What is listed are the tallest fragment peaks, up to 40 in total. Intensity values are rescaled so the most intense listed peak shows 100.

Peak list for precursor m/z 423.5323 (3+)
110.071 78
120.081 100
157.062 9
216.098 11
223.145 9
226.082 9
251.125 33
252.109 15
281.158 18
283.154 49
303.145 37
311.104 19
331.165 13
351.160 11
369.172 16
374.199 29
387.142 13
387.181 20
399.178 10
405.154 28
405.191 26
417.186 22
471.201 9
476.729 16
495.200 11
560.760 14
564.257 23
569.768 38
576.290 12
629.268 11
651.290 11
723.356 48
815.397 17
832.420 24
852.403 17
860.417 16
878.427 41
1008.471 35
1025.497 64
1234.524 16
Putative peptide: NEFRASFNHF, very high
Mods: none
Elemental formula: C58H77N17O16
Error: +1.3 ppm
Share of listed intensity explained: 49%
Bonds covered: 6 of 9
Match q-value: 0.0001
Neutral mass: 1267.575 Da
Interpreted peaks: 110.071: Imm-H; 120.081: Imm-F; 216.098: a2; 226.082: b2-H2O; 252.109: internal NH; 303.145: y2; 399.178: y3-H2O; 417.186: y3; 564.257: y4; 651.290: y5; 852.403: b7; 860.417: y7-H2O; 878.427: y7; 1008.471: y8-NH3; 1025.497: y8

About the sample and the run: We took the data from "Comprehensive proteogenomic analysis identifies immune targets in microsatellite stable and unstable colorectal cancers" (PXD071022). The sample was obtained from Homo sapiens. Sample details: material: primary tumor tissue (sigmoid colon); clinical group: colon adenocarcinoma; extract: HLA class I peptides (W6/32 immunoprecipitation). The spectra come from peptides that were not subjected to protease digestion. Instrument = Orbitrap Ascend.